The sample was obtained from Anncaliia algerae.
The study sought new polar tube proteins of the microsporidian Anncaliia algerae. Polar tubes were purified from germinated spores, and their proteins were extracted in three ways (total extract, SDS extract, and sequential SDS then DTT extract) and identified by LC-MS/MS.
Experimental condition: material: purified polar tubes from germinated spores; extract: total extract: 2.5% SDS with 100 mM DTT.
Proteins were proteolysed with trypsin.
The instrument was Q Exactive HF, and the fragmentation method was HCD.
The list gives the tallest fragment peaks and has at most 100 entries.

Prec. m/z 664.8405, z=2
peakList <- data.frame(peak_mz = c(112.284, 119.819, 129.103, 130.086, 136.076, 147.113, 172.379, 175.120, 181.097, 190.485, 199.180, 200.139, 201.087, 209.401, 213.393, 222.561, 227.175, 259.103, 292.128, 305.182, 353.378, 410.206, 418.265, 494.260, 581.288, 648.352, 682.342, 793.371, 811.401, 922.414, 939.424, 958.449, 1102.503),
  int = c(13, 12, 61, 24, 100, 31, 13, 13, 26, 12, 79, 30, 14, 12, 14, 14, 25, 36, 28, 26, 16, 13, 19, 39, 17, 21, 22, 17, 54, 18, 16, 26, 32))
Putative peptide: ILYQETSPSYK
Confidence: 99%
Modifications: none | Molecular formula: C61H93N13O20 | Theoretical neutral mass: 1327.6660 Da | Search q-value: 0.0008 | Precursor neutral mass: 1327.666 Da | Stretches of unproven order: Y3-E5, P8-Y10
Assigned peaks: y1-H2O at 129.103, y1-NH3 at 130.086, Y immonium at 136.076, y1 at 147.113, a2 at 199.180, b2 at 227.175, internal-YQ at 292.128, y4 at 494.260, y5 at 581.288, y6 at 682.342, y7-H2O at 793.371, y8-NH3 at 922.414, y9 at 1102.503
Probably co-isolated: SGNLM(+15.99)YTEISAK [z=2] - b3 at 259.103, y3 at 305.182, y4 at 418.265, y6 at 648.352, y8 at 958.449